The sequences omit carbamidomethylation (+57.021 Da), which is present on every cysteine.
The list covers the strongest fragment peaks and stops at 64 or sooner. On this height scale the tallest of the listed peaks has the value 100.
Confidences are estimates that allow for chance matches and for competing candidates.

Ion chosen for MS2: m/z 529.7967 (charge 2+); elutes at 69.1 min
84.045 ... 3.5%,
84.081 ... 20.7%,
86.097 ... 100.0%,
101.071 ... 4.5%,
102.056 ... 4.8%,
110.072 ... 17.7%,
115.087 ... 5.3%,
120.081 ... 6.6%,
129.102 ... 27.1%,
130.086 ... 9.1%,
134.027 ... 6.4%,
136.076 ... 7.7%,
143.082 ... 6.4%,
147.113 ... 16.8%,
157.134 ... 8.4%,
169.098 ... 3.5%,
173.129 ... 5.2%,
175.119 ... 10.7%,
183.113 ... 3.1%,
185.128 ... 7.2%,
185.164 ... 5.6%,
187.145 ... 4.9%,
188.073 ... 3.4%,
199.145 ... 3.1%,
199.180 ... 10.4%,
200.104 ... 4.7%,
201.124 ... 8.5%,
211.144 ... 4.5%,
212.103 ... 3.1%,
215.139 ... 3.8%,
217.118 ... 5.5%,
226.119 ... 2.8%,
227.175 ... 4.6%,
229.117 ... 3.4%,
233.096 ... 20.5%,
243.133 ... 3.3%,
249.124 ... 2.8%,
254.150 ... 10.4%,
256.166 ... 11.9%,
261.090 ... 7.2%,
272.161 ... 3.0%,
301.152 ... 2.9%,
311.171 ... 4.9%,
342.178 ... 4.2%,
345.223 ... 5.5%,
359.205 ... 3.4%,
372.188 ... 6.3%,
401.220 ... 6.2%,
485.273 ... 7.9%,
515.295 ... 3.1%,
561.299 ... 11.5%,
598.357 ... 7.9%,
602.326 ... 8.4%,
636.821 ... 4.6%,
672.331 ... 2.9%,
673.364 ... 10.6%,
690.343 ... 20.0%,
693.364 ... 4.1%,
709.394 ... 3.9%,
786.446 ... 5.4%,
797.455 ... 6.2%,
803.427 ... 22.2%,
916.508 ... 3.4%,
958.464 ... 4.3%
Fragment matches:
84.045 → E-H2O immonium
86.097 → L/I immonium
102.056 → E immonium
115.087 → a2+
143.082 → b2+
175.119 → y1+
256.166 → b3+
345.223 → y3+
485.273 → y9-H2O++
561.299 → y5+
672.331 → y6-H2O+
690.343 → y6+
803.427 → y7+
916.508 → y8+
Top hit: AAILESEGIR
Chance of being right: 99%
Other candidates: none
Modifications: none; Elemental formula: C45H79N13O16; Precursor error: +2.0 ppm; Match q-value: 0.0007; Protein: Stomatin-like protein stl-1 (stl-1, H2FLJ1); Location: 202-211; Taxon: Caenorhabditis elegans; Order not fixed by the main ion series: S6-E7, G8-I9

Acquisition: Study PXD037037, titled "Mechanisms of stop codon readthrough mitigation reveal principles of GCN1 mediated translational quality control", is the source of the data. The study covers Caenorhabditis elegans and Homo sapiens. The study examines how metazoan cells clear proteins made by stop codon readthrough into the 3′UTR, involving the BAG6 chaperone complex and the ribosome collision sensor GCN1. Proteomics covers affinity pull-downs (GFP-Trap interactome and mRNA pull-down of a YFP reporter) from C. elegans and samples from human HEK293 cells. Protein cleavage by trypsin. Spectra were acquired by HCD fragmentation; the instrument was Q Exactive HF.